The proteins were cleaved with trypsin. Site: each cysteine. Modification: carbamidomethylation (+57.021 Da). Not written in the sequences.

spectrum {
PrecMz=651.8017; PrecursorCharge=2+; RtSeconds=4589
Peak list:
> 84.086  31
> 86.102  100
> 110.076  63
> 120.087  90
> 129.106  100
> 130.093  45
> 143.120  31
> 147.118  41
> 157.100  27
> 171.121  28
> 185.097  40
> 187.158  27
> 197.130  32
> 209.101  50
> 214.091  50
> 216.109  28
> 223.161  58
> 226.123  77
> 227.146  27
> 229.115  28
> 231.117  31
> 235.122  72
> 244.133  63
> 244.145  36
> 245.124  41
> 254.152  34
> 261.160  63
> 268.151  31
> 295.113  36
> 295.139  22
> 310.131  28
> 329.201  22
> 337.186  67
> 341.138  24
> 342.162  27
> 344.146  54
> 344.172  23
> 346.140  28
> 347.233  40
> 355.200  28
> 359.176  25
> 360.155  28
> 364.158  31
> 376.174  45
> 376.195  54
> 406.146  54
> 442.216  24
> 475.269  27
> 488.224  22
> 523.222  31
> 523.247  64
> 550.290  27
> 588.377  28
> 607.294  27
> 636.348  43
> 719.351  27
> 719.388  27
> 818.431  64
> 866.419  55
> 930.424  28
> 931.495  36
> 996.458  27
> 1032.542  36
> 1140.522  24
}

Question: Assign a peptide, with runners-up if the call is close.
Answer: VGSEFM[+15.9949]LFDNK (confidence 0.99)

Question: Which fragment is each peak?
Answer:
* 129.106 = a2
* 130.093 = y1-NH3
* 147.118 = y1
* 157.100 = b2
* 226.123 = b3-H2O
* 244.133 = b3
* 261.160 = y2
* 346.140 = internal-SEF-H2O
* 359.176 = y3-NH3
* 364.158 = internal-SEF
* 376.174 = y3
* 376.195 = internal-LFD
* 523.247 = y4
* 636.348 = y5
* 719.388 = y6-CH4SO
* 930.424 = y7

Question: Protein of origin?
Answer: dCTP deaminase (dcd, O25136, Helicobacter pylori), residues 45 to 55.

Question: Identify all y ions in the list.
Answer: y1, y2, y3, y4, y5 and y7.

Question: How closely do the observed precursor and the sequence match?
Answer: Expected m/z 651.8054; deviation -5.6 ppm.

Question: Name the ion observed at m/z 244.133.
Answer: At m/z 244.133 the ion is b3, which denotes the first 3 residues (VGS), charge 1+.